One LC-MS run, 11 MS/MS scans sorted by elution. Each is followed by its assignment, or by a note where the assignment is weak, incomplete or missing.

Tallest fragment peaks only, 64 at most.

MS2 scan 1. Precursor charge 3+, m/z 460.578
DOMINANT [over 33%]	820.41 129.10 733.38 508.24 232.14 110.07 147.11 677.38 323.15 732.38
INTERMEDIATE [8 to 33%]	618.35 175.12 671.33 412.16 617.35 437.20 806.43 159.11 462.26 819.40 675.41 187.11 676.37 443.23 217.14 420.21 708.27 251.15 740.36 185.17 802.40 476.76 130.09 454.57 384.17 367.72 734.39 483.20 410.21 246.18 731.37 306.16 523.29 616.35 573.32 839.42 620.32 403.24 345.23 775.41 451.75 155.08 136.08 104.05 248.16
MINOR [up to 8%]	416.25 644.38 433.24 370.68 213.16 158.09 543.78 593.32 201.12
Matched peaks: 104.05: immonium M, 110.07: immonium H, 129.10: y1-H2O, 130.09: y1-NH3, 147.11: y1, 248.16: y2, 370.68: y6(2+), 410.21: b4-H2O, 420.21: y7(2+), 454.57: precursor-H2O(3+), 476.76: y8(2+), 523.29: b5-H2O, 593.32: y5, 740.36: y6, 839.42: y7
Peptide call: QADLIVM(ox)AHHTK
Reliability: 99%
Intensity explained: 22% | Protein match: Universal stress protein family (DVU_0261, Q72FF3) | Protein positions: 262-273 | Order not fixed by the main ion series: Q1-L4, A8-H10

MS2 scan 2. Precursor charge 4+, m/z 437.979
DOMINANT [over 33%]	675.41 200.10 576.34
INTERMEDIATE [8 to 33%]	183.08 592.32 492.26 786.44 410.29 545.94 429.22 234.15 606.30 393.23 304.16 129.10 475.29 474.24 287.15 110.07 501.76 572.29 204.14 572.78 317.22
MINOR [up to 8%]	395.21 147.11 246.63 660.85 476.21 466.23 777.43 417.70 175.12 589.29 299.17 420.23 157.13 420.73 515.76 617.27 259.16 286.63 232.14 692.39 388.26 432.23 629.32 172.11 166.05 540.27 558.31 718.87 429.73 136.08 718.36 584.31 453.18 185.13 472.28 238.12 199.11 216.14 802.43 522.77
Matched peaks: 110.07: immonium H, 136.08: immonium Y, 157.13: a2, 175.12: y1, 185.13: b2, 232.14: y2, 238.12: y4-NH3(2+), 246.63: y4(2+), 395.21: y3, 453.18: internal AEDH, 474.24: b8(2+), 492.26: y4, 522.77: b9(2+), 545.94: y14(3+), 572.29: b10(2+), 592.32: y10(2+), 606.30: y5, 629.32: b11(2+), 660.85: y11(2+), 692.39: internal PRQPVN, 718.36: y12(2+), 718.87: y12(2+) M+1, 802.43: y7
Peptide call: IAEDHPRQPVNPYGR
Reliability: 99%
Intensity explained: 26% | Protein match: UDP-glucose 4-epimerase (galE, Q72CC3) | Protein positions: 135-149 | Order not fixed by the main ion series: P6-Q8
Probably co-isolated: AQVTSALGK, 2+, precursor 437.76. Ions: 147.11: y1, 200.10: b2, 204.14: y2, 299.17: b3, 317.22: y3, 388.26: y4, 475.29: y5, 576.34: y6, 675.41: y7

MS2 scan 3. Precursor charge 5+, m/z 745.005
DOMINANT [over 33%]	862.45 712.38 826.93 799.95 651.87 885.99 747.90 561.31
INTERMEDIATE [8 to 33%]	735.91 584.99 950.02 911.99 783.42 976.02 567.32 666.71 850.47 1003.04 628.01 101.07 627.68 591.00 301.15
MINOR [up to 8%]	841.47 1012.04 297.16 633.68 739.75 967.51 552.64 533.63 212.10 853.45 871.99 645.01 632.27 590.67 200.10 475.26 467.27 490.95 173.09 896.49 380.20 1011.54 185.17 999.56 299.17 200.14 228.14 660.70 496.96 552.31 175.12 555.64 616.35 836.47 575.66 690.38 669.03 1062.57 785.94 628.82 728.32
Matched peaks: 101.07: immonium Q, 173.09: internal TA, 175.12: y1, 200.10: internal AQ, 200.14: internal QV-CO, 228.14: internal QV, 297.16: internal PAQ, 299.17: internal AQV, 301.15: internal AQT, 467.27: b14(3+), 475.26: y14(3+), 490.95: b15(3+), 533.63: b16(3+), 567.32: b17(3+), 591.00: b18(3+), 616.35: b12(2+), 633.68: b19(3+), 651.87: b13(2+), 666.71: b20(3+), 690.38: b21(3+), 712.38: y14(2+), 735.91: b15(2+), 747.90: y15(2+), 783.42: y16(2+), 799.95: b16(2+), 826.93: y17(2+), 841.47: b17-H2O(2+), 850.47: b17(2+), 853.45: y18-H2O(2+), 862.45: y18(2+), 885.99: b18(2+), 911.99: y19(2+), 950.02: b19(2+), 967.51: y20-NH3(2+), 976.02: y20(2+), 999.56: b20(2+), 1011.54: y21(2+), 1012.04: y21(2+) M+1
Peptide call: TPRPVRPAPTASAPAQTAQVASAAPATAPSRPAMPATR
Reliability: 90%
Intensity explained: 80% | Protein match: Protein-glutamate methylesterase/protein-glutamine glutaminase 2 (cheB2, P62637) | Protein positions: 136-173 | Order not fixed by the main ion series: T1-S12, P25-T37

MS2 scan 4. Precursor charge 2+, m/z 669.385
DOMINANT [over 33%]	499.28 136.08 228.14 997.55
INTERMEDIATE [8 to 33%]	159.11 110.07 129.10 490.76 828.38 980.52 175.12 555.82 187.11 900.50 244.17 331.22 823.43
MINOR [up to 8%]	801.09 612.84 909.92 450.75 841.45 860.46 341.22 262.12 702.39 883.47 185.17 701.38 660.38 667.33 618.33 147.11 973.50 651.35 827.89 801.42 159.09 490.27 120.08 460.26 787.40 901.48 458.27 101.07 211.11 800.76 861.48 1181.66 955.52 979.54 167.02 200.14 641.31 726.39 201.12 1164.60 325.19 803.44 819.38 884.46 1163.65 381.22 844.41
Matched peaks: 175.12: y1, 200.14: a2, 211.11: b2-NH3, 228.14: b2, 325.19: internal NIP, 331.22: y2, 341.22: b3, 450.75: y7(2+), 460.26: y3, 490.27: y8-H2O(2+), 490.76: y8-NH3(2+), 499.28: y8(2+), 555.82: y9(2+), 612.84: y10(2+), 660.38: precursor-H2O(2+), 667.33: internal PPLTEE, 726.39: internal PLTEER, 803.44: y6, 861.48: b8-NH3, 883.47: y7-NH3, 900.50: y7, 979.54: y8-H2O, 980.52: y8-NH3, 997.55: y8, 1163.65: b10
Peptide call: INIPPLTEERR
Reliability: 99%
Intensity explained: 52% | Protein match: Ribosome-recycling factor (frr, Q72DQ9) | Protein positions: 101-111 | Order not fixed by the main ion series: L6-E8

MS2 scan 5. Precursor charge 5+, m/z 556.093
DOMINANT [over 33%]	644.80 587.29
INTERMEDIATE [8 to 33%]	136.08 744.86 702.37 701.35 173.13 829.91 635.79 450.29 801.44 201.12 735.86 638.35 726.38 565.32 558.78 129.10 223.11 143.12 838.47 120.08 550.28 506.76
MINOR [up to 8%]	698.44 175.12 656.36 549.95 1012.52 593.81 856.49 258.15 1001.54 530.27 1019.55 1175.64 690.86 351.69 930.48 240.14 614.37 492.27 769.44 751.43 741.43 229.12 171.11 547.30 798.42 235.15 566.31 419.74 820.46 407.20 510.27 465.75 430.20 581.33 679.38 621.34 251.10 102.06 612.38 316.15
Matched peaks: 102.06: a1, 120.08: immonium F, 136.08: immonium Y, 143.12: internal GL-CO, 171.11: internal GL, 173.13: internal LS-CO, 175.12: y1, 201.12: internal LS, 223.11: internal SY-CO, 229.12: internal EV, 240.14: internal KE-H2O, 251.10: internal SY, 258.15: internal KE, 316.15: internal SLD, 351.69: y5(2+), 407.20: internal SYVG, 419.74: b8-H2O(2+), 430.20: y11(3+), 450.29: y3, 465.75: y7(2+), 510.27: b9(2+), 530.27: y8(2+), 547.30: y4-H2O, 558.78: y9(2+), 565.32: y4, 581.33: b5-H2O, 587.29: y10(2+), 635.79: y11-H2O(2+), 638.35: b6-H2O, 644.80: y11(2+), 656.36: b6, 679.38: b13-H2O(2+), 701.35: y12(2+), 702.37: y5, 735.86: y13-H2O(2+), 744.86: y13(2+), 751.43: b7-H2O, 769.44: b7, 801.44: y6, 829.91: y15(2+), 838.47: b8-H2O, 856.49: b8, 930.48: y7, 1001.54: b9-H2O, 1019.55: b9, 1175.64: b11
Peptide call: ELKEVGLSYVGISLDGGEEVHDKFR
Reliability: 98%
Intensity explained: 83% | Protein match: Pre-heme d1 synthase (DVU_0857, Q72DS2) | Protein positions: 133-157 | Order not fixed by the main ion series: E1-G6, K23-F24

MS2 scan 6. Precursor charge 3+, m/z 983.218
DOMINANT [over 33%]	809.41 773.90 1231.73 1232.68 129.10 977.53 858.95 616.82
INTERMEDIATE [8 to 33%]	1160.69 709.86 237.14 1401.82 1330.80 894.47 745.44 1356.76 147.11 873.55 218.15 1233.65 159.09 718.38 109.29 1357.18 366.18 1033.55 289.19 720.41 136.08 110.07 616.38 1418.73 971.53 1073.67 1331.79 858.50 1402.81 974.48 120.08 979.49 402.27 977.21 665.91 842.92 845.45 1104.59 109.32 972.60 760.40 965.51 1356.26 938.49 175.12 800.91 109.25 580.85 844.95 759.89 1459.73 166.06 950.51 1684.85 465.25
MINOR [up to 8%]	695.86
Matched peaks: 110.07: immonium H, 129.10: y1-H2O, 147.11: y1, 159.09: immonium W, 218.15: y2, 237.14: b2, 289.19: y3, 366.18: b3, 402.27: y4, 465.25: b4, 580.85: y11(2+), 616.82: b11(2+), 665.91: y13(2+), 709.86: b12(2+), 720.41: b6, 745.44: y7, 773.90: b13(2+), 800.91: b14-NH3(2+), 809.41: b14(2+), 858.50: y16(2+), 858.95: b15(2+), 873.55: y8, 894.47: b16(2+), 972.60: y9, 977.21: precursor-H2O(3+), 977.53: precursor-NH3(3+), 979.49: b18-H2O(2+), 1033.55: b9, 1073.67: y10, 1104.59: b10, 1160.69: y11, 1231.73: y12, 1330.80: y13, 1356.26: y25(2+), 1356.76: y25(2+) M+1, 1401.82: y14, 1418.73: b12
Peptide call: VHEVVRPTDAQWQAVASTVKETILAAK
Reliability: 90%
Intensity explained: 71% | Protein match: Periplasmic chaperone PpiD (DVU_1065, Q72D64) | Protein positions: 576-602 | Order not fixed by the main ion series: V1-H2, V5-R6, P7-D9, E21-I23

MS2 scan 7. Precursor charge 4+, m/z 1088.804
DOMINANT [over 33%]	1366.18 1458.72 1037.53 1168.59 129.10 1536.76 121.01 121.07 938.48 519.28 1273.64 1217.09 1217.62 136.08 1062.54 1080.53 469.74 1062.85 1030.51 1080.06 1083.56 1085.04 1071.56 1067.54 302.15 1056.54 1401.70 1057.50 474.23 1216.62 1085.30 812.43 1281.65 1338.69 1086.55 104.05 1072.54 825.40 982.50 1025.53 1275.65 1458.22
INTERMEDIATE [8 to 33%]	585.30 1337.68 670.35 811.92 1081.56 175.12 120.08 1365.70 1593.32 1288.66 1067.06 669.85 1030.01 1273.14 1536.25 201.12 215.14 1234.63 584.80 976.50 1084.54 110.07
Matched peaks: 104.05: immonium M, 110.07: immonium H, 129.10: y1-H2O, 136.08: immonium Y, 302.15: internal MLG, 469.74: b8(2+), 474.23: y4-NH3, 519.28: b9(2+), 584.80: b10(2+), 585.30: b10(2+) M+1, 669.85: b12(2+), 670.35: b12(2+) M+1, 811.92: b15(2+), 812.43: b15(2+) M+1, 825.40: b7, 938.48: b8, 1025.53: b19(2+), 1030.01: y19(2+), 1030.51: y19(2+) M+1, 1037.53: b9, 1084.54: precursor-NH3(4+), 1086.55: y20(2+), 1168.59: b10, 1273.14: y23(2+), 1273.64: y23(2+) M+1, 1281.65: b11, 1338.69: b12, 1458.22: y27(2+), 1458.72: y27(2+) M+1, 1536.25: y29(2+), 1536.76: y29(2+) M+1
Peptide call: ARAAYEYLVMLGVNAGQLEMISYGKERPAVEGHGEAAWSK
Reliability: 90%
Intensity explained: 50% | Protein match: Peptidoglycan-associated lipoprotein (pal, Q726K3) | Protein positions: 118-157 | Order not fixed by the main ion series: A1-Y7, N14-A15, G16-Q17, L18-E19, S22-K40

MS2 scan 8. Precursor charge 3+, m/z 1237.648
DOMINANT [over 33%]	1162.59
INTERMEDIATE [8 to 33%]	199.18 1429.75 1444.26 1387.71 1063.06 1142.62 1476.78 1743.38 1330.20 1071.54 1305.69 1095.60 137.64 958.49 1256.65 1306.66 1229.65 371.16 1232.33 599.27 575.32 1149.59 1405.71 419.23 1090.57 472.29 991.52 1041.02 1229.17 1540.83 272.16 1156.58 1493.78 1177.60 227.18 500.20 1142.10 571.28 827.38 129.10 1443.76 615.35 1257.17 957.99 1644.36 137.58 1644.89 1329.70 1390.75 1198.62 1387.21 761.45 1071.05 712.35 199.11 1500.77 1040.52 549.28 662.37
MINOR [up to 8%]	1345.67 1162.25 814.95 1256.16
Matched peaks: 199.18: a2, 227.18: b2, 371.16: internal PTGD, 500.20: internal PTGDE, 549.28: y5, 599.27: internal PTGDEV, 662.37: y6, 957.99: y19(2+), 958.49: y19(2+) M+1, 1071.05: y21(2+), 1090.57: y10, 1162.25: y33(3+), 1177.60: y11, 1256.16: y24(2+), 1306.66: y12, 1329.70: y25(2+), 1330.20: y25(2+) M+1, 1387.21: y26(2+), 1387.71: y13-H2O, 1405.71: y13, 1443.76: y27(2+), 1444.26: y27(2+) M+1
Peptide call: IIPTGDEVLDFTLRPEPGAGQVVESNSQVLATMAR
Reliability: 90%
Intensity explained: 32% | Protein match: Molybdopterin molybdenumtransferase (moeA, Q726W6) | Protein positions: 180-214 | Order not fixed by the main ion series: P3-V8, T12-R14, P15-E16, P17-V22, N26-V29, A31-R35

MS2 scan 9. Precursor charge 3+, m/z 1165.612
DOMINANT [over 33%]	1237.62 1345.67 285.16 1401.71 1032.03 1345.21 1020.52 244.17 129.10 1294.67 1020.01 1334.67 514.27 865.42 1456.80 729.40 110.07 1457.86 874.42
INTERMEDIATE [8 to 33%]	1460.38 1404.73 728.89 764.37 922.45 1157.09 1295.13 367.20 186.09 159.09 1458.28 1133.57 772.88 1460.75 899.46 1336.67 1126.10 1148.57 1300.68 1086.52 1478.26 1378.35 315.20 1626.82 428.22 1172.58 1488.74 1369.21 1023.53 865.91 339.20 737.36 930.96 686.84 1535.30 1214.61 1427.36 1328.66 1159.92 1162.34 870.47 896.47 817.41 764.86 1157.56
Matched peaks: 110.07: immonium H, 129.10: y1-H2O, 244.17: y2, 315.20: y3, 428.22: b5, 728.89: y13(2+), 896.47: b9, 1020.01: b19(2+), 1020.52: b19(2+) M+1, 1159.92: precursor-NH3(3+), 1214.61: b12, 1336.67: b25-H2O(2+), 1345.67: b25(2+), 1456.80: y13
Peptide call: AGDALLFAHGFNIHFGQIEPPKDVDVFMIAPK
Reliability: 60%

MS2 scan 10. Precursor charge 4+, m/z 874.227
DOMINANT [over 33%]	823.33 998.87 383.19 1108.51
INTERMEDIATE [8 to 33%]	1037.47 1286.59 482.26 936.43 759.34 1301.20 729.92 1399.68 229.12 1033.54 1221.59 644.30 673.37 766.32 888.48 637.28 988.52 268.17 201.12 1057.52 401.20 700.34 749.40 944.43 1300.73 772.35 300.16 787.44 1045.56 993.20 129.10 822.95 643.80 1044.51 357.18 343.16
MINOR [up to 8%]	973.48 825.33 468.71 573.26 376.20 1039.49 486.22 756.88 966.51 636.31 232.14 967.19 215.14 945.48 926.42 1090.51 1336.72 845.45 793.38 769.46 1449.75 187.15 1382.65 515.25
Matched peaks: 201.12: a2, 229.12: b2, 232.14: y2, 300.16: b3, 383.19: b4-H2O, 401.20: b4, 482.26: b5-H2O, 673.37: y12(2+), 729.92: y13(2+), 787.44: y14(2+), 822.95: y15(2+), 888.48: y16(2+), 966.51: y27(3+), 988.52: y18(2+), 998.87: y28(3+)
Peptide call: DIATVPPEAPATELISLMADLPHPLAVVDERGR
Reliability: 90%
Intensity explained: 32% | Protein match: Glycine/betaine/L-proline ABC transporter, ATP binding protein (DVU_2299, Q729Q1) | Protein positions: 344-376 | Order not fixed by the main ion series: D1-I2, P7-I15, S16-L17, P22-R31, G32-R33
Probably co-isolated: GALDESAQTAINDIIATLGENM(ox)GSGR, 3+, precursor 874.09. Ions: 357.18: b4, 376.20: y4, 573.26: b6, 637.28: y6, 644.30: b7, 766.32: y7, 772.35: b8, 823.33: y8, 936.43: y9, 944.43: b10, 1037.47: y10, 1057.52: b11, 1108.51: y11, 1221.59: y12, 1286.59: b13, 1399.68: b14

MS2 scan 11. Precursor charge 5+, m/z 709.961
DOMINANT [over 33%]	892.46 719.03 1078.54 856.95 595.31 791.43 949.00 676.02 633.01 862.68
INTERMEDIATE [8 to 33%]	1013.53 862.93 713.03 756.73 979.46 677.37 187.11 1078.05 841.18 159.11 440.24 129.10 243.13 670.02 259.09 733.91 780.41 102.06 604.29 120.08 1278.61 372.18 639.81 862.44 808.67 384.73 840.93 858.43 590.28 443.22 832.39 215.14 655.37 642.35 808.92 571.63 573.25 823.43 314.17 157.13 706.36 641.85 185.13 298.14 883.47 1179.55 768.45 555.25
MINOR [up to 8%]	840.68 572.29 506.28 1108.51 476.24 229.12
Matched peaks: 102.06: immonium E, 120.08: immonium F, 157.13: internal AL-CO, 159.11: a2, 185.13: internal AL, 187.11: b2, 215.14: internal LE-CO, 229.12: internal VE, 243.13: internal LE, 259.09: internal EE, 298.14: b3-H2O, 314.17: internal EAL, 372.18: internal LEE, 384.73: y7(2+), 440.24: y4, 443.22: internal EALE, 506.28: internal KMFV, 555.25: b6-H2O, 571.63: y16(3+), 573.25: b6, 595.31: y17(3+), 604.29: b11(2+), 633.01: y18(3+), 639.81: b12(2+), 641.85: y12(2+), 642.35: y12(2+) M+1, 655.37: y6, 676.02: y19(3+), 677.37: y13(2+), 706.36: precursor-H2O(5+), 719.03: y20(3+), 733.91: y14(2+), 756.73: y21(3+), 768.45: y7, 780.41: y22(3+), 791.43: y15(2+), 823.43: y23(3+), 832.39: b8, 856.95: y16(2+), 883.47: y8, 892.46: y17(2+), 949.00: y18(2+), 979.46: b9, 1013.53: y19(2+), 1078.05: y20(2+), 1078.54: y20(2+) M+1, 1278.61: b12
Peptide call: VSEDAAKMFVEALEEIAMDIAKEAADLSKHAGR
Reliability: 99%
Intensity explained: 79% | Protein match: Archaeal histone A (HMmA, Q6M085) | Protein positions: 21-53 | Order not fixed by the main ion series: V1-S2, E3-A6, K7-M8, K22-A25, S28-K29, H30-R33

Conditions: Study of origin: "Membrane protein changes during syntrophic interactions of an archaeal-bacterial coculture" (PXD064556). The study's record names Nitratidesulfovibrio vulgaris str. Hildenborough and Methanococcus maripaludis S2. Sample details: material: whole cells; medium: CCMA medium, anaerobic, 37 °C; time: stationary phase. enzyme=trypsin. Acquired on Orbitrap Exploris 480 with HCD.